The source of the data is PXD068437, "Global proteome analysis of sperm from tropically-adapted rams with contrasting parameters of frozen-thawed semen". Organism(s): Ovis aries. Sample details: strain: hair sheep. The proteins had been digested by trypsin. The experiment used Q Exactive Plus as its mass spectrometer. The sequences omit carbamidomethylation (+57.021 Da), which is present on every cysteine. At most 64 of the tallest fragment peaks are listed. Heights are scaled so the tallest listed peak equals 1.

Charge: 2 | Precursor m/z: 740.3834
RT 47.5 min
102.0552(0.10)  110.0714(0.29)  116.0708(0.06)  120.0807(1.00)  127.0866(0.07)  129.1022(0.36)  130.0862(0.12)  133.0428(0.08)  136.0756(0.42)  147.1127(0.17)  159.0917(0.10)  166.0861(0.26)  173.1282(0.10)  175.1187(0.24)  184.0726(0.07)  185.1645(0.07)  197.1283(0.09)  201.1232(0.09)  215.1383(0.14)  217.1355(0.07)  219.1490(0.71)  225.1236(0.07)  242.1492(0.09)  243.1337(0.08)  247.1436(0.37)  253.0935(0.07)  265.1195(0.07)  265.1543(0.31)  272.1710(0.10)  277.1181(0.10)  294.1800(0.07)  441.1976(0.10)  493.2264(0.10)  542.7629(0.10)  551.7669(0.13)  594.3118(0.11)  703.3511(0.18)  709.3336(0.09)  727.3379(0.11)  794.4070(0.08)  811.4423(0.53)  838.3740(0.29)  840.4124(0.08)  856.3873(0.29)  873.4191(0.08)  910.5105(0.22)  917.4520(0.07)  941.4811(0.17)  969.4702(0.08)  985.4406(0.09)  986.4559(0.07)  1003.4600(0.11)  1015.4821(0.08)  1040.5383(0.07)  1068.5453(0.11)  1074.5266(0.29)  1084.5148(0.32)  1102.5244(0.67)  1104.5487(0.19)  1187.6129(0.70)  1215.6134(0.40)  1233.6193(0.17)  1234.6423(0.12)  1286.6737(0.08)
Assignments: y1 +F (166.0861), y2 +V (265.1543), y11 (1233.6193), b2 +VF (247.1436), b6 (703.3511), b10 (1102.5244), b10^2 (551.7669), b11 +I (1215.6134), b10-H2O (1084.5148), b10-H2O^2 (542.7629), a2 (219.1490), a10 (1074.5266), a11 (1187.6129), E immonium (102.0552), F immonium (120.0807)
Sequences that fit:
1) VFEGNRPTNSIVF - 99%
Share of listed intensity explained: 47%; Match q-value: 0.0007; Specificity: one end was not made by the enzyme; Order taken from the database: V1-F2, E3-R6, P7-S10